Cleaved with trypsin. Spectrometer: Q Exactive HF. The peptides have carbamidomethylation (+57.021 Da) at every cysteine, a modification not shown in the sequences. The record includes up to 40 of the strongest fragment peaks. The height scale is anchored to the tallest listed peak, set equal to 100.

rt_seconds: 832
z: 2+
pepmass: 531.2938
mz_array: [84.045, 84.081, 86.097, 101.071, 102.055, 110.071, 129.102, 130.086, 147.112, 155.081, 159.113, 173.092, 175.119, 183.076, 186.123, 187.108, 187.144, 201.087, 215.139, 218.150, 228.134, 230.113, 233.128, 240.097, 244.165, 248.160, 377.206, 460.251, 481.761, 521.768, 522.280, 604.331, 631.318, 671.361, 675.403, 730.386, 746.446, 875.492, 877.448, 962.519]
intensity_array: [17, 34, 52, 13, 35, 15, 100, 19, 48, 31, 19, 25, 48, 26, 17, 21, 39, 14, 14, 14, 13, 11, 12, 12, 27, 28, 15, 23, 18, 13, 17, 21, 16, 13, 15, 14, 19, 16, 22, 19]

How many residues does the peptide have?
A total of 10 residues.

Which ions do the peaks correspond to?
147.112 is y1; 218.150 is y2; 675.403 is y6; 746.446 is y7; 875.492 is y8; 962.519 is y9; 481.761 is y9²⁺; 187.108 is b2; 129.102 is y1-H2O; 130.086 is y1-NH3; 159.113 is a2; 84.045 is immonium E-H2O; 84.081 is immonium K-NH3; 86.097 is immonium L/I; 102.055 is immonium E

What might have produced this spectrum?
#1 VSEAESLKAK 0.99

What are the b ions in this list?
b2.

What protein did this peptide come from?
Kinectin (A0A7M7LV56), residues 1032 to 1041; it is shared, with other genes numbering 12.

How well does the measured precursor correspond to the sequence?
-3.2 ppm, based on a calculated m/z of 531.2955.